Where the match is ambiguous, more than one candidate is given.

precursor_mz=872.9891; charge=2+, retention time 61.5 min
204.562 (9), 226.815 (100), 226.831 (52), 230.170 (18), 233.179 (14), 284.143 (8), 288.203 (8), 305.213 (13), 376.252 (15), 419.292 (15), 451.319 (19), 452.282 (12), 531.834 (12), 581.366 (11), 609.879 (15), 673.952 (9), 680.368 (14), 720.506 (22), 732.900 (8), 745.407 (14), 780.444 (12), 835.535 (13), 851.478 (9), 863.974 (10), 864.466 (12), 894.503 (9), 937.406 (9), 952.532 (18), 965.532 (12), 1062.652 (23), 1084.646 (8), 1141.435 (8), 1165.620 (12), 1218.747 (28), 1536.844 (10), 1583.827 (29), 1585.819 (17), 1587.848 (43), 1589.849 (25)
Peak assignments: 451.319: y1 +K(tmtpro), 780.444: y4 +AEE, 851.478: y5 +A, 952.532: y6 +T, 452.282: b1 +(tmtpro)-F, 680.368: b4 +GGN, 894.503: b6 +LT, 965.532: b7 +A, 1165.620: b9 +AE, 863.974: prec-H2O++, 864.466: prec-NH3++, 305.213: whole tag
Candidate: (tmtpro)-FGGNLTAAEEK(tmtpro) (firm, 99%)
Molecular formula: C65[13C]14H127N15[15N]4O24 | Calculated mass: 1743.9652 Da | Explained intensity: 22% | Bond coverage: 7 of 10 | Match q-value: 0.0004 | Measured neutral mass: 1743.964 Da | Order not shown by the fragments: G2-N4, A8-E9

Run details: Proteins were proteolysed with trypsin. MS used: Orbitrap Fusion Lumos.